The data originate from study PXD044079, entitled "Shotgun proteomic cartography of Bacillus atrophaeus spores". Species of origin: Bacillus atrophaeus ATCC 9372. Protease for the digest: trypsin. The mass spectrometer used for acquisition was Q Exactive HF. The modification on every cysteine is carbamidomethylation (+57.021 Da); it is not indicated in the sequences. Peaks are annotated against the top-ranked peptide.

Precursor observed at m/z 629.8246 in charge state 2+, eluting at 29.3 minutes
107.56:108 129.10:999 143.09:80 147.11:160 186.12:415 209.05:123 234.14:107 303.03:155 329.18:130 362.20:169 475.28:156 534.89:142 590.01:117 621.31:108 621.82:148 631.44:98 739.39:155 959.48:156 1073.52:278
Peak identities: 147.11 = y1 +K, 234.14 = y2 +S, 362.20 = y3 +Q, 475.28 = y4 +L, 739.39 = y6 +TY, 959.48 = y8 +GY, 1073.52 = y9 +N, 186.12 = b2 +GK, 129.10 = y1-18, 621.31 = parent-17^2+, 329.18 = int LQS, 621.82 = parent-17^2+ isotope
Candidates:
- GKNGYTYLQSK (confidence 99%)
Mods: none
Elemental formula: C56H87N15O18
Calculated mass: 1257.6354 Da
Intensity explained: 78%
Bonds covered: 7 of 10
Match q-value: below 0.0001
Neutral mass: 1257.635 Da